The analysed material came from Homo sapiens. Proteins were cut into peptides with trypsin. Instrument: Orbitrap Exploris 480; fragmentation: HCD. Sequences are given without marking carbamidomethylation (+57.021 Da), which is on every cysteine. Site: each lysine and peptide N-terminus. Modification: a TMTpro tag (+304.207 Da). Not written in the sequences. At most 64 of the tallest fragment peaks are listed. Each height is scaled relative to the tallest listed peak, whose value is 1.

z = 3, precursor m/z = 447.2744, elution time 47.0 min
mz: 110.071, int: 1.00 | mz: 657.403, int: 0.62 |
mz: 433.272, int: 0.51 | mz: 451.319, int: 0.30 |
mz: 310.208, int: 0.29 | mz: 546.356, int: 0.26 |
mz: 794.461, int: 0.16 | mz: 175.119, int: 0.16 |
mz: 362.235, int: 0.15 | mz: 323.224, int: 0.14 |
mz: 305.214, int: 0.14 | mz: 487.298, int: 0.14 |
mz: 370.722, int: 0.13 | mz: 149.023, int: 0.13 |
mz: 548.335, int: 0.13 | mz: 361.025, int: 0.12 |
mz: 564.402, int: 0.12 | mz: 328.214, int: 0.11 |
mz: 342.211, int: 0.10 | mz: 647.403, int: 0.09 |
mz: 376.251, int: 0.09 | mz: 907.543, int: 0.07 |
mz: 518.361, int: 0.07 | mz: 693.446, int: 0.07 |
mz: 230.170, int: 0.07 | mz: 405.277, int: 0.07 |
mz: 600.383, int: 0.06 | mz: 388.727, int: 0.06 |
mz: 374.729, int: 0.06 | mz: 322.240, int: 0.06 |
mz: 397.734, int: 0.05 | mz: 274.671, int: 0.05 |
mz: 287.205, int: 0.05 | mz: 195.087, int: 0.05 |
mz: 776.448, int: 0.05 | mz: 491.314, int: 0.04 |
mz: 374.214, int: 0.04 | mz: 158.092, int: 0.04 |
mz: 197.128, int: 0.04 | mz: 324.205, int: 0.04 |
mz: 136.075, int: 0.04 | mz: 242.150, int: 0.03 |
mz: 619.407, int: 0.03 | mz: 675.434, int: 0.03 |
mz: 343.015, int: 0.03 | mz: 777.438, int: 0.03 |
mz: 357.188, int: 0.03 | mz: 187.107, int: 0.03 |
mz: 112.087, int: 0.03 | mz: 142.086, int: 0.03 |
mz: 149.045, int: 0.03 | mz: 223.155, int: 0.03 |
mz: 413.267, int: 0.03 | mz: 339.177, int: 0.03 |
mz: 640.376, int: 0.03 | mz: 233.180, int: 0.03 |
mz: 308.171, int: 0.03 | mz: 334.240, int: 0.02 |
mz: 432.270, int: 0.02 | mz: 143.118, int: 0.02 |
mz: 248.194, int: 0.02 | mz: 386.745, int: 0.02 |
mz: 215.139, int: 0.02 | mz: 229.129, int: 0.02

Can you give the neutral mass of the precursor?
1338.801 Da = 3 × (m/z − 1.00728).

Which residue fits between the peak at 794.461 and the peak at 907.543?
A gap of 113.082 fits leucine or isoleucine (L/I), residue mass 113.084.

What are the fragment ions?
110.071,immonium H
112.087,immonium R-NH3
158.092,y1-NH3
175.119,y1
195.087,internal-HG
229.129,y2-NH3
242.150,internal-LQ
305.214,intact tag
308.171,internal-LHG
342.211,b3++
357.188,y3-NH3
370.722,b4++
374.214,y3
397.734,y7++
405.277,a1
433.272,b1
487.298,y4
518.361,a2
546.356,b2
600.383,y5
640.376,y6-NH3
657.403,y6
777.438,y7-NH3
794.461,y7
907.543,y8

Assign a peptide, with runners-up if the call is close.
1. QLHGLLQAR (prob. 99%)

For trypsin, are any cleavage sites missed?
Zero missed sites.

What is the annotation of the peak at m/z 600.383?
What appears at m/z 600.383 is y5, namely the last 5 residues (LLQAR), charge 1+.